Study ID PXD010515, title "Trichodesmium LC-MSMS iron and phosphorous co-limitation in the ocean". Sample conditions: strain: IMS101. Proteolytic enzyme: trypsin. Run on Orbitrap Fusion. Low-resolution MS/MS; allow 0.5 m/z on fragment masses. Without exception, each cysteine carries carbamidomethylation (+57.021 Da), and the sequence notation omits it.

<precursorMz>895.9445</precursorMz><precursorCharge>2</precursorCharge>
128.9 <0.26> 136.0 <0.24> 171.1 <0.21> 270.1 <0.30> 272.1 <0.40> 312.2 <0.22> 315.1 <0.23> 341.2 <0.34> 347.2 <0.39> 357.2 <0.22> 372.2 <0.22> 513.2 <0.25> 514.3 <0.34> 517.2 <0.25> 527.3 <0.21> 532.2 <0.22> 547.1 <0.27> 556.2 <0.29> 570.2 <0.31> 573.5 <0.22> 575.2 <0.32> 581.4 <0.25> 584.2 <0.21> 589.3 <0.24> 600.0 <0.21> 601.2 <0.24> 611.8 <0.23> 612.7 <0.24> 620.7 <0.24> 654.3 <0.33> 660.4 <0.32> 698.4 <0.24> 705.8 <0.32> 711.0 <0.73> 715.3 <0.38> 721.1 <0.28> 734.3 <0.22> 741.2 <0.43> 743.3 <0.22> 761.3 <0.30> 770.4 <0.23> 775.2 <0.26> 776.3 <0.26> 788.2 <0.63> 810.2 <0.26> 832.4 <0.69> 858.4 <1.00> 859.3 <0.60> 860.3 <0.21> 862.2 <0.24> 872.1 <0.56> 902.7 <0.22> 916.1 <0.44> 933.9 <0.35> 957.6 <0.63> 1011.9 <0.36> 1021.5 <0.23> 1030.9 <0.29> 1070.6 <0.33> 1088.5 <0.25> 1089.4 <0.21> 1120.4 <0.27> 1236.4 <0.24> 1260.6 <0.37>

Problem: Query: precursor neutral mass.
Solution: Neutral mass = 2 × (m/z − 1.00728) = 1789.874 Da.

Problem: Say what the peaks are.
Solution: y3 +AEK at 347.2, y5 +EA at 547.1, y7 +VD at 761.3, y8 +P at 858.4, y9 +Y at 1021.5, y10 +V at 1120.4, b3 +AKD at 315.1, b6 +AGL at 556.2, b8 +DV at 770.4, y7-H2O at 743.3, b7-NH3 at 654.3, Imm-Y at 136.0, y8 13C at 859.3

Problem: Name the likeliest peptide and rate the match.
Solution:
- AKDAGLDVYPVDEAAEK (confident, 99%)

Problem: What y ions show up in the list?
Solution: y3, y5, y7, y8, y9 and y10.

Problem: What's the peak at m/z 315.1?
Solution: The peak at m/z 315.1 comes from b3, that is, the first 3 residues (AKD), charge 1+.

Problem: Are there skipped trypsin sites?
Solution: The chain stayed uncut after K2, which makes 1.